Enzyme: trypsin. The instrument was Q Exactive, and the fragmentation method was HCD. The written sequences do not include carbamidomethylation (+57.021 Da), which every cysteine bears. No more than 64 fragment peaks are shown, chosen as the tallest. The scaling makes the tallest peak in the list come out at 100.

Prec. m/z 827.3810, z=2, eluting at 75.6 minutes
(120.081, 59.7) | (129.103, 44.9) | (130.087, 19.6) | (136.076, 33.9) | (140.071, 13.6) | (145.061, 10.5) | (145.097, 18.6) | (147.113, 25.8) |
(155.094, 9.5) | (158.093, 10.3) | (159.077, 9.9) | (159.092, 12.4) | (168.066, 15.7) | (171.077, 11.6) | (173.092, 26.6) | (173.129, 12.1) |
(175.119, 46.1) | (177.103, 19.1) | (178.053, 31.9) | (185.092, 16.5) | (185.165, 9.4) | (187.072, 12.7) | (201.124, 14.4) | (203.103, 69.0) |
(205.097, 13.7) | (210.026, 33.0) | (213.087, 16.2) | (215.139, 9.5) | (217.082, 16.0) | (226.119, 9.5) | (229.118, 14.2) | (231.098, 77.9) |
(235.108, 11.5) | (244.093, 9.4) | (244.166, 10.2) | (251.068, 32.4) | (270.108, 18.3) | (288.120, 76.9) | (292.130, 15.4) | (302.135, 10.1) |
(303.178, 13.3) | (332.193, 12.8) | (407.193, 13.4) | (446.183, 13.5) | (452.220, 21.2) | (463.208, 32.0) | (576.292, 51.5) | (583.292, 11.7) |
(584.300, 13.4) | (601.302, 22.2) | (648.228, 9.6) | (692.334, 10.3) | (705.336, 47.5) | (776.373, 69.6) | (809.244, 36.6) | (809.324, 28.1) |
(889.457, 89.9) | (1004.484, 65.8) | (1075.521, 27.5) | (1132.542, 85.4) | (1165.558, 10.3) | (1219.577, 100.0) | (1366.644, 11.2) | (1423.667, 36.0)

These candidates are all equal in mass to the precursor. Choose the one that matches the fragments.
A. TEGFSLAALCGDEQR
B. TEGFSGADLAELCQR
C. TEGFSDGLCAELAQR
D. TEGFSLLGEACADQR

Result: B, TEGFSGADLAELCQR. How many b and y ions match? 8 for A, 15 for B, 8 for C and 8 for D.

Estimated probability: 99%
Ions assigned: 120.081 is imm F, 145.061 is SG internal, 158.093 is y1-NH3, 159.077 is EG-CO internal, 175.119 is y1, 177.103 is GF-CO internal, 187.072 is EG internal, 201.124 is DL-CO internal, 203.103 is a2, 205.097 is GF internal, 213.087 is b2-H2O, 229.118 is DL internal, 231.098 is b2, 235.108 is FS internal, 244.093 is GAD internal, 270.108 is b3-H2O, 288.120 is b3, 292.130 is GFS internal, 303.178 is y2, 446.183 is y3-NH3, 463.208 is y3, 576.292 is y4, 705.336 is y5, 776.373 is y6, 889.457 is y7, 1004.484 is y8, 1075.521 is y9, 1132.542 is y10, 1219.577 is y11, 1366.644 is y12, 1423.667 is y13